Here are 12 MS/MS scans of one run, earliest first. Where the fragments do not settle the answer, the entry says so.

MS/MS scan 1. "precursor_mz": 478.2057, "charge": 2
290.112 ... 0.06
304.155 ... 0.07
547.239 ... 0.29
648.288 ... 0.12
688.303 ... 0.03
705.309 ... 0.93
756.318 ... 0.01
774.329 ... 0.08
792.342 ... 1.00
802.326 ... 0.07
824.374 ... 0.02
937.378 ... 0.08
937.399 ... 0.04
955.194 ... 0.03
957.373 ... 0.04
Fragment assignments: y4 (547.239), y5 (648.288), y6 (705.309), y7 (792.342), y6-NH3 (688.303), y7-H2O (774.329), b3-H2O (290.112)
ID: YSGTNEER
Assignment confidence: 0.99
Mods: none
Molecular formula: C38H58N12O17
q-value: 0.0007

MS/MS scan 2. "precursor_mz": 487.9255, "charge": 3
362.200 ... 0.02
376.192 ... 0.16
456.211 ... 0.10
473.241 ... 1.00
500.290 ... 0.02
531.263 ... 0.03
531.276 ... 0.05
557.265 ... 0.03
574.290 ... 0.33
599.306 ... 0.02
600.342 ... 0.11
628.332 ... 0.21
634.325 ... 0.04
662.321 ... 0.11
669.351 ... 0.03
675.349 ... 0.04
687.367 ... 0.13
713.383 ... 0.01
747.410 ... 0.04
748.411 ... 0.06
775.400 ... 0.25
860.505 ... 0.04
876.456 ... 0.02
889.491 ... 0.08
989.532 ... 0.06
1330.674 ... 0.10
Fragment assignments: y3 (376.192), y4 (473.241), y5 (574.290), y6 (687.367), b5 (628.332), b6 (775.400), b8 (989.532), y4-NH3 (456.211), y5-NH3 (557.265), y6-H2O (669.351), y11-H2O (1330.674), a5 (600.342), a6 (747.410)
ID: ITRQEFLTPSNR
Assignment confidence: 0.90
Mods: none
Molecular formula: C63H104N20O20
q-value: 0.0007

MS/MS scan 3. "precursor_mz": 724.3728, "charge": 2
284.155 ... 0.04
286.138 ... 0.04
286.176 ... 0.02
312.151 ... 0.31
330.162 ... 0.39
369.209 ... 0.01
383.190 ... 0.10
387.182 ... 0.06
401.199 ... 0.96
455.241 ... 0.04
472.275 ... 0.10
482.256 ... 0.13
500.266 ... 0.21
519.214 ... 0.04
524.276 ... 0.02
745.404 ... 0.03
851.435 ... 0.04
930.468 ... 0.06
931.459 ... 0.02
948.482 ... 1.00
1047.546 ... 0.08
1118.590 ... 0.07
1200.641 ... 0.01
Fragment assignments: y8 (851.435), y9 (948.482), y10 (1047.546), y10++ (524.276), y11 (1118.590), b3 (330.162), b4 (401.199), b5 (500.266), y9-H2O (930.468), y9-NH3 (931.459), b3-H2O (312.151), b4-H2O (383.190), b5-H2O (482.256), a5 (472.275), int. VPS (284.155), int. PSNGY (519.214)
ID: DTIAVPSNGYAAIR
Assignment confidence: 0.90
Mods: none
Molecular formula: C63H102N18O21
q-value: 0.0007

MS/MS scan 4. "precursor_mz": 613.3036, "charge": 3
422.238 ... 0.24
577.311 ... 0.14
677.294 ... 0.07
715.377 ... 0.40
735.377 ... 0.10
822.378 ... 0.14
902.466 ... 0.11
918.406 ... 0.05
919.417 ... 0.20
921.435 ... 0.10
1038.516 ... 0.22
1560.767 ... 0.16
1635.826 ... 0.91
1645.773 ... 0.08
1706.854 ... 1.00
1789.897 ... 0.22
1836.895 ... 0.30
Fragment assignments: y3 (422.238), y6 (715.377), y8 (1038.516), y14 (1635.826), y15 (1706.854), y13-H2O (1560.767)
ID: MAGNELAIHWHGVFQK
Assignment confidence: 0.90
Mods: none
Molecular formula: C84H124N24O21S
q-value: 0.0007

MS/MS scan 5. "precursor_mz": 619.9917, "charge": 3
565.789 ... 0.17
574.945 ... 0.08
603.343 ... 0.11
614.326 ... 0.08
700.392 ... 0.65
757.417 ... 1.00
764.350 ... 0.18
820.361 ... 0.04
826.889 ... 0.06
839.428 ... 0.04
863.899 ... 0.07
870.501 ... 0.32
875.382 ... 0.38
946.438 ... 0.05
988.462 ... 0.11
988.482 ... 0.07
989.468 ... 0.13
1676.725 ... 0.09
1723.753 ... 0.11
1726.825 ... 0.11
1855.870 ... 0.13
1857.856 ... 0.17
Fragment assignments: y5 (603.343), y6 (700.392), y7 (757.417), y8 (870.501), b9 (875.382), b10 (988.462), b10 isotope (989.468)
ID: GPTM(+15.99)LSSGQLIGPPVPYK
Assignment confidence: 0.85
Mods: oxidation on M4
Molecular formula: C84H136N20O25S
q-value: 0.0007

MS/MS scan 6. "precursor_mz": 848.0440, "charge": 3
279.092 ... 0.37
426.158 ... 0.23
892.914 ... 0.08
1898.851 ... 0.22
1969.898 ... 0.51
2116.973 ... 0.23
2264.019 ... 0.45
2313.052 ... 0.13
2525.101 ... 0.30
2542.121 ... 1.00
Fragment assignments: y15++ (892.914), y16 (1898.851), y17 (1969.898), y18 (2116.973), y19 (2264.019), b2 (279.092), b3 (426.158), p (2542.121)
ID: YDFFANNEGTLYWHSHDGLQK
Assignment confidence: 0.90
Mods: none
Molecular formula: C117H156N30O35
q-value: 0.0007

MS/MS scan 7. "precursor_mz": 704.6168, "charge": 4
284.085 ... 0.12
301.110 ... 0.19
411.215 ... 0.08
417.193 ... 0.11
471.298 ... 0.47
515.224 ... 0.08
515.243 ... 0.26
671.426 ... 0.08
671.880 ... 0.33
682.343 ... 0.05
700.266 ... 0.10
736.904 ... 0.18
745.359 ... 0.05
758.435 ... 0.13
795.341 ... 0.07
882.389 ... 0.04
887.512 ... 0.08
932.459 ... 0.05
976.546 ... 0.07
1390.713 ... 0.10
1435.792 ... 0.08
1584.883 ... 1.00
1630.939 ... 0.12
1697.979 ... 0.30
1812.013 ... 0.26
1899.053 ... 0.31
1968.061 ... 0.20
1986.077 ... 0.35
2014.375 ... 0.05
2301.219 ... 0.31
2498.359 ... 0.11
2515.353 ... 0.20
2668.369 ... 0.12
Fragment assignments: y4 (471.298), y6 (671.426), y7 (758.435), y12++ (671.880), y14 (1584.883), y15 (1697.979), y16 (1812.013), y17 (1899.053), y18 (1986.077), y21 (2301.219), y23 (2515.353), b3 (301.110), b5 (515.243), y18-H2O (1968.061), y23-NH3 (2498.359), b3-NH3 (284.085), b7-NH3 (700.266), int. TLDS (417.193)
ID: NGETLDSISSNLLETNLKQSSLPARK
Assignment confidence: 0.90
Mods: none
Molecular formula: C118H203N35O44
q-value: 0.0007

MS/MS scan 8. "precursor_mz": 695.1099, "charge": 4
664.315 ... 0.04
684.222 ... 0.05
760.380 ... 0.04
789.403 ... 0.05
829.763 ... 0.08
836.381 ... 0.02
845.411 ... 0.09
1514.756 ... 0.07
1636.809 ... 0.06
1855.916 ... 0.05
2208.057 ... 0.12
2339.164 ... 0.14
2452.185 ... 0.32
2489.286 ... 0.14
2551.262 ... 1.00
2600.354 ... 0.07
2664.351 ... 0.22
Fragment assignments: y21 (2452.185), y22 (2551.262), y23 (2664.351), b21-NH3 (2339.164)
ID: IIVDLQNKM(+15.99)AGNELAIHWHGVFQK
Assignment confidence: 0.55

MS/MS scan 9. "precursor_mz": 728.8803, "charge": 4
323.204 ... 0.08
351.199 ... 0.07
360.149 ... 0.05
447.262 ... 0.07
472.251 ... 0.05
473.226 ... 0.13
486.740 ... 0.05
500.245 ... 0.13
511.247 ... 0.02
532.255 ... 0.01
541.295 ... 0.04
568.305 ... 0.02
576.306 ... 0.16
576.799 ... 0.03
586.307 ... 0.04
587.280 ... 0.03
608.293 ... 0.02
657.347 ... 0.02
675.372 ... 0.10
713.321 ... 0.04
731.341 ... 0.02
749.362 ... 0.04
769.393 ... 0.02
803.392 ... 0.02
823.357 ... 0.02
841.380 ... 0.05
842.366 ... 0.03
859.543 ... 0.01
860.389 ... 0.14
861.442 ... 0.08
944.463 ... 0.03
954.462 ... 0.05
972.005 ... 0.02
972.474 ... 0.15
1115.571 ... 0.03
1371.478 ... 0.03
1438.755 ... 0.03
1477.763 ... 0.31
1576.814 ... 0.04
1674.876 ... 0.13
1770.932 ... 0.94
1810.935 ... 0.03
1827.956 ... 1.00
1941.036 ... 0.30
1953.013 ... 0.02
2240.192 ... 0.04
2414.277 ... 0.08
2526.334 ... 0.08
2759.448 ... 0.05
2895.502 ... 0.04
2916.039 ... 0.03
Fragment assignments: y4 (447.262), y5 (576.306), y6 (675.372), y7 (861.442), y12 (1477.763), y13 (1576.814), y15 (1770.932), y16 (1827.956), y17 (1941.036), y23 (2526.334), b5 (500.245), b6 (587.280), b8 (731.341), b10 (972.474), b19 (1953.013), y8-NH3++ (472.251), y16-NH3 (1810.935), b8-H2O (713.321), b9-H2O (841.380), b9-NH3 (842.366), b10-H2O (954.462), int. GPPV (351.199), int. SSGQ (360.149)
ID: GPTMLSSGQLIGPPVPYKEVWVESGKR
Assignment confidence: 0.99
Mods: none
Molecular formula: C132H210N34O38S
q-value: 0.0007

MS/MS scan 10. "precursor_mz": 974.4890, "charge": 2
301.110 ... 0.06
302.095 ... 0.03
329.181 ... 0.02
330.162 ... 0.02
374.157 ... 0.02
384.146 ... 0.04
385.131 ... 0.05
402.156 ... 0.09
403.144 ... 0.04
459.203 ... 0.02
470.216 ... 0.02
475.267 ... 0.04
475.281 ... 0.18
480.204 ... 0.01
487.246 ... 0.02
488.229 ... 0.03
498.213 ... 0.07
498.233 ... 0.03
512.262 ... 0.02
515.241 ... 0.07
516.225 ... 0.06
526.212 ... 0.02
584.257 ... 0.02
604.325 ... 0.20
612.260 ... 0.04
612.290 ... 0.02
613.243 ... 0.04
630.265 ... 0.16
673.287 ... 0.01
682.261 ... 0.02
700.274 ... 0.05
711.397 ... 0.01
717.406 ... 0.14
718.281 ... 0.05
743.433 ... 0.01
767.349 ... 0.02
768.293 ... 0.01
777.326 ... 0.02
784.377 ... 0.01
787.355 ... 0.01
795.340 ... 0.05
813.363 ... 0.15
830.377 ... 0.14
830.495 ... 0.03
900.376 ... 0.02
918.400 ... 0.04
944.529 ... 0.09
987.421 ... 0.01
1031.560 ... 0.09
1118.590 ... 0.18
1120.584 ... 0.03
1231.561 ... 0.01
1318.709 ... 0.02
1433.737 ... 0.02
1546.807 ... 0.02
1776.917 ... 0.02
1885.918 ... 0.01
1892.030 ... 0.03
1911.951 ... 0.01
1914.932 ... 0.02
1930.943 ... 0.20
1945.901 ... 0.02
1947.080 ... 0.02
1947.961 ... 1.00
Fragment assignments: y4 (475.281), y5 (604.325), y6 (717.406), y7 (830.495), y8 (944.529), y9 (1031.560), y10 (1118.590), y12 (1318.709), y13 (1433.737), y14 (1546.807), y16 (1776.917), b3 (301.110), b4 (402.156), b5 (515.241), b6 (630.265), b8 (830.377), b12 (1231.561), b4-H2O (384.146), b4-NH3 (385.131), b5-NH3 (498.213), b6-H2O (612.260), b6-NH3 (613.243), b7-NH3 (700.274), b8-NH3 (813.363), b9-NH3 (900.376), b10-NH3 (987.421), a5 (487.246), p (1947.961), int. TLD (330.162), int. ETLD (459.203)
ID: NGETLDSISSNLLETNLK
Assignment confidence: 0.99
Mods: none
Molecular formula: C81H138N22O33
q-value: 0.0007

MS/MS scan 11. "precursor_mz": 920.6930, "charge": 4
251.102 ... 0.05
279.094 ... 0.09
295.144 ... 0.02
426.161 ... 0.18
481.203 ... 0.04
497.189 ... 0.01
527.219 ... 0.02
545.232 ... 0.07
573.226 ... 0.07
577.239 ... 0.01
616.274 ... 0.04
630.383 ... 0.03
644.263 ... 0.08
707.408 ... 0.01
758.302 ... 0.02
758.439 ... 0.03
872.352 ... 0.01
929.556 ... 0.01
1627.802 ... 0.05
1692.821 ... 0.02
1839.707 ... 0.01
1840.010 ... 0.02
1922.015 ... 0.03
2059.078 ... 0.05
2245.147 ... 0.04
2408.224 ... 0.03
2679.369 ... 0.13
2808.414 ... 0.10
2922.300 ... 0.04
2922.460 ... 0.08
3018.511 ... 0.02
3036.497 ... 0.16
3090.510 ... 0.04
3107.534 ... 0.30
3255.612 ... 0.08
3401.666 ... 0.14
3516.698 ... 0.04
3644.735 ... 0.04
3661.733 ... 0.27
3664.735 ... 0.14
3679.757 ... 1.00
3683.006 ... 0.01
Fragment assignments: y6 (630.383), y7 (758.439), y18 (1922.015), y19 (2059.078), y20 (2245.147), y21 (2408.224), y24 (2679.369), y25 (2808.414), y26 (2922.460), y27 (3036.497), y28 (3107.534), y29++ (1627.802), y30 (3401.666), y31 (3516.698), b2 (279.094), b3 (426.161), b4 (573.226), b5 (644.263), b6 (758.302), b7 (872.352), b25 (2922.300), y27-H2O (3018.511), y28-NH3 (3090.510), y30-NH3++ (1692.821), a2 (251.102), a4 (545.232), a5 (616.274), p (3679.757), int. DFFA (481.203)
ID: YDFFANNEGTLYWHSHDGLQKLDGIQGSIVVR
Assignment confidence: 0.90
Mods: none
Molecular formula: C167H243N45O50
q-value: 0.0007

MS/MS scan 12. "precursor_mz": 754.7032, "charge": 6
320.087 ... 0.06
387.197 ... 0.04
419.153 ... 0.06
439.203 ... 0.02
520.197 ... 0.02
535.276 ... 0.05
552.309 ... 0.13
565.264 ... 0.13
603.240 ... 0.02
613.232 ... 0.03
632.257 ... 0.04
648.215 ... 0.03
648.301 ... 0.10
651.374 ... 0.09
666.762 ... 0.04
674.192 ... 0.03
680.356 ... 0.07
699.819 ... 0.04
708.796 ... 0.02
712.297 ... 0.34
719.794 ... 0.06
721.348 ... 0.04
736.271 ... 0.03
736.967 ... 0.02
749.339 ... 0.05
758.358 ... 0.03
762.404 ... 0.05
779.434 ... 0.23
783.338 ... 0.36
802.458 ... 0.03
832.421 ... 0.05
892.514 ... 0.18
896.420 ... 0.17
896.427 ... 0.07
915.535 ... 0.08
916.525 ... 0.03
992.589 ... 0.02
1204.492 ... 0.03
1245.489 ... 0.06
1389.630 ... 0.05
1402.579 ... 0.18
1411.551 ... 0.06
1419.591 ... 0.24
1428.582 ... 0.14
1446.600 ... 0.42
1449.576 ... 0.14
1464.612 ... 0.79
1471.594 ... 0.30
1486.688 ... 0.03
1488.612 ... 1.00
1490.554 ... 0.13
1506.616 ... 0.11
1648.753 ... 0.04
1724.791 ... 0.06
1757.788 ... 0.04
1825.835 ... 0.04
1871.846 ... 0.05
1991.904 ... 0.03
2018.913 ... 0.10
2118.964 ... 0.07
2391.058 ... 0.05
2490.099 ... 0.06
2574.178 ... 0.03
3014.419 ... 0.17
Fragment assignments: y4 (565.264), y5 (712.297), y6 (783.338), y7 (896.427), b6 (552.309), b7 (651.374), b8 (779.434), b9 (892.514), y5-CH4SO (648.301), y7-CH4SO (832.421), y30-H2O++ (1757.788), b6-NH3 (535.276), b8-NH3 (762.404), int. M(+15.99)GD (320.087), int. VM(+15.99)GD (419.153)
ID: VPLGANVQIVM(+15.99)GDVTPASDLHHPFHLHGYDFFVIAM(+15.99)DQFR
Assignment confidence: 0.55

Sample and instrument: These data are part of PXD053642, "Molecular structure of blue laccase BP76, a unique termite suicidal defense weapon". Source species: Neocapritermes taracua. The study determines the structure of the native blue laccase BP76 that termite workers store externally for suicidal colony defence. A single LC-MS/MS run of digested purified protein was used to characterise the modification product of a K189–C292 crosslink and to confirm suspected sequence mutations. Sample conditions: material: purified blue laccase BP76 protein; extract: LysC and trypsin digest. Enzyme used for proteolysis: trypsin. MS used: timsTOF SCP.